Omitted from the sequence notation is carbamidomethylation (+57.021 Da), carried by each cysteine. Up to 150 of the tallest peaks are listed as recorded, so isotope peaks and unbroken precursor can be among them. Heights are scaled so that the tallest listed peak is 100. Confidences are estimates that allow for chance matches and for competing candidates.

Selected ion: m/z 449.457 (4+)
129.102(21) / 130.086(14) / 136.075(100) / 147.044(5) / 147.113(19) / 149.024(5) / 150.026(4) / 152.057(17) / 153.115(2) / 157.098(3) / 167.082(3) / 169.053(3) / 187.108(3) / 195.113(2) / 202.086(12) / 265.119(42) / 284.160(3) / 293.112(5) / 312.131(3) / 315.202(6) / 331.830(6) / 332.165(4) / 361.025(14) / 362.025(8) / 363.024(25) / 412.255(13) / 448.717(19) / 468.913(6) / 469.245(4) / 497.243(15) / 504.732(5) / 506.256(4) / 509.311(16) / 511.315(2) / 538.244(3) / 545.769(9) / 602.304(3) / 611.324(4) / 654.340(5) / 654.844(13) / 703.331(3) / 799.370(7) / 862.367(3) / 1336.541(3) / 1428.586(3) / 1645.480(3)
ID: YEPSDKDRQS(+79.97)PPPAK
Assignment confidence: firm, 98%
Matched intensity: 53%
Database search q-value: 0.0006
From protein: Zinc finger CCCH domain-containing protein 18 (ZC3H18, Q86VM9)
Species: Homo sapiens
Order taken from the database: Y1-E2, S4-D5, D7-S10, P13-A14
Fragment assignments: [(147.113, "y1"), (315.202, "y3"), (412.255, "y4"), (509.311, "y5"), (538.244, "y9++"), (602.304, "y10++"), (703.331, "y12++"), (293.112, "b2"), (129.102, "y1-H2O"), (130.086, "y1-NH3"), (654.340, "y12-H3PO4++"), (265.119, "a2"), (195.113, "internal PP"), (136.075, "Imm-Y")]

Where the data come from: Species of origin: Homo sapiens. The study asks how bone marrow adipocytes change the signalling of acute lymphoblastic leukaemia cells. Nalm-6 cells were co-cultured with 3T3-L1 adipocytes or pre-adipocytes for 24 or 72 h, then profiled by label-free phosphoproteomics. There were two biological replicates per condition, each injected twice. The sample: strain: Nalm-6; material: leukaemia cells isolated from co-culture; health: acute lymphoblastic leukaemia; medium: RPMI 1640 with 10% FBS; extract: phosphopeptides (TiO2 enrichment). Enzyme: trypsin. Acquisition was done on Q Exactive.